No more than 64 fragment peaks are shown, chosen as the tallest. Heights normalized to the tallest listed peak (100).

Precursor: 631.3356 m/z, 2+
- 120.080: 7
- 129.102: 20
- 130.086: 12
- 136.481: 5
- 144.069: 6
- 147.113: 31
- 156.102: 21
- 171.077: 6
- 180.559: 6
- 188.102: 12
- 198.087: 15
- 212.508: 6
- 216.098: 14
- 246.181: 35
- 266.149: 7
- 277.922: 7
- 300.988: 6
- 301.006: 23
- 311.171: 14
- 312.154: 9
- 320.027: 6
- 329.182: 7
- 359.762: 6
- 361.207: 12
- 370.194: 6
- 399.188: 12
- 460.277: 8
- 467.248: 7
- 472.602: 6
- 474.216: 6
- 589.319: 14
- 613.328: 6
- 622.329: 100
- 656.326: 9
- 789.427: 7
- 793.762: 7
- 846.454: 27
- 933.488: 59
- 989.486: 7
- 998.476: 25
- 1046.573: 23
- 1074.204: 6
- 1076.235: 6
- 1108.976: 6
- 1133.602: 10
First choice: QSISGK[Lactyl]EVDVK
Probability correct: 0.90
PTMs: lactylation on K6 | Elemental formula: C53H92N14O21 | Calculated monoisotopic mass: 1260.6561 Da | Precursor mass error: +0.4 ppm | Share of listed intensity explained: 75% | Observed mass: 1260.657 Da | Order not shown by the fragments: none
Labelled peaks: y1-H2O = 129.102, y1-NH3 = 130.086, y1 = 147.113, a2 = 188.102, b2-H2O = 198.087, b2 = 216.098, y2 = 246.181, b3-H2O = 311.171, b3-NH3 = 312.154, b3 = 329.182, y3 = 361.207, b4-NH3 = 399.188, y4 = 460.277, y8++ = 467.248, SGK[Lactyl]E internal = 474.216, y5 = 589.319, prec-H2O++ = 622.329, b6-NH3 = 656.326, y6 = 789.427, y7 = 846.454, y8 = 933.488, b9-H2O = 998.476, y9 = 1046.573, y10 = 1133.602

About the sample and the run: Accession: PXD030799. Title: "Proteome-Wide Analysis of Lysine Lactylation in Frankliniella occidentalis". The biological material was derived from Frankliniella sp. BIOUG14947-G11. Survey of lysine lactylation across the proteome of the western flower thrips, a vector of plant viruses. Whole thrips proteins were digested and lactylated peptides were enriched with an anti-lactyllysine antibody; there are no experimental groups. Sample conditions: material: whole insect; extract: anti-lactyllysine immunoaffinity enrichment. Digested with trypsin. Instrument: Q Exactive HF, HCD.